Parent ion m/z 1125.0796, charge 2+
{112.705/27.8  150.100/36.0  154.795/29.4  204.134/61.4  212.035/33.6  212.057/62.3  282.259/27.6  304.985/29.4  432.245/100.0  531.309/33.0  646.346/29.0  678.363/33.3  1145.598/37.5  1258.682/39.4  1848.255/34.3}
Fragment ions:
204.134 y2 +GK
432.245 y4 +DI
531.309 y5 +V
646.346 y6 +D
1145.598 y11
1258.682 y12 +L
Leading candidate: GLDSGTAFEILSIDIADVDIGK
Assignment confidence: good, 90%
Modified residues: none
Chemical formula: C99H161N23O36
Monoisotopic mass: 2248.1475 Da
Mass error: -1.2 ppm
Matched intensity: 49%
Backbone bonds with an ion: 6 of 21
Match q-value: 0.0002
Protein: Flotillin-like protein FloA (floA, P54466)
Residues: 208-229
Taxon: Bacillus subtilis

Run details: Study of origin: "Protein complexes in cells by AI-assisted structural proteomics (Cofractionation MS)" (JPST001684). Origin (species): Bacillus subtilis subsp. subtilis str. 168. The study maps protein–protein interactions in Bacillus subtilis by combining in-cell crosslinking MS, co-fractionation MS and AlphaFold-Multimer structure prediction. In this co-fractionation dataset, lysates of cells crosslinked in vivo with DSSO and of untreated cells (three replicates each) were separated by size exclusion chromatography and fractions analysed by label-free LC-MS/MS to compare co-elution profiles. The sample: strain: 168. The digesting enzyme was trypsin. The instrument in this experiment was Q Exactive.